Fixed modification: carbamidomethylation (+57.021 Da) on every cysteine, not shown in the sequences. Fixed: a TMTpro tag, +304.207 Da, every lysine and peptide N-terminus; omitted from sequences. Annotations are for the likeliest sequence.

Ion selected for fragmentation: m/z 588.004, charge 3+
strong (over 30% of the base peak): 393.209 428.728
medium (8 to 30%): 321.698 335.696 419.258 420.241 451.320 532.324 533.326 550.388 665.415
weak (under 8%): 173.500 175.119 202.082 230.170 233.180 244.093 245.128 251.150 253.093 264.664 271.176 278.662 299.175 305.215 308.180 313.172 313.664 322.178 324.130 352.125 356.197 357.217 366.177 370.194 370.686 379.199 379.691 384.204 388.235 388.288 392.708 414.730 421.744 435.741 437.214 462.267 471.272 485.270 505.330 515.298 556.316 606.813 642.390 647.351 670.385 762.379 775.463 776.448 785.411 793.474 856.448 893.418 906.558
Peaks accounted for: 393.209 is b4(2+) | 428.728 is b5(2+) | 533.326 is b2 | 420.241 is b1 | 335.696 is b3(2+) | 451.320 is y1 | 550.388 is y2 | 665.415 is y3 | 793.474 is y4 | 785.411 is b4 | 776.448 is y4-NH3 | 253.093 is HD internal | 366.177 is LHD internal | 305.215 is tag ion | 856.448 is b5 | 606.813 is b8(2+) | 505.330 is a2 | 437.214 is LHDA internal | 251.150 is LH internal | 670.385 is b3 | 244.093 is QD internal | 485.270 is b6(2+) | 384.204 is b4-H2O(2+) | 388.235 is y4-H2O(2+) | 906.558 is y5 | 642.390 is a3 | 324.130 is HDA internal | 775.463 is y4-H2O
First choice: DLHDAIQDVK
Reliability: very high, 99%
Other candidates: none in contention
Elemental formula: C65[13C]14H130N16[15N]4O24
From protein: Spectrin repeat containing nuclear envelope protein 1 (Syne1, A0ABK0LEP2)
Protein positions: 1896-1905

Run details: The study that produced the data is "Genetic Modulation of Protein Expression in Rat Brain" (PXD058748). The sample was obtained from Rattus norvegicus. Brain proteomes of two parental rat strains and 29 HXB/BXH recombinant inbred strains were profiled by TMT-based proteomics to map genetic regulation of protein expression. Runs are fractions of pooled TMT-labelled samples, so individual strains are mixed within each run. Experimental condition: material: whole brain. Enzyme: trypsin. Acquisition details: instrument Orbitrap Fusion, fragmentation HCD.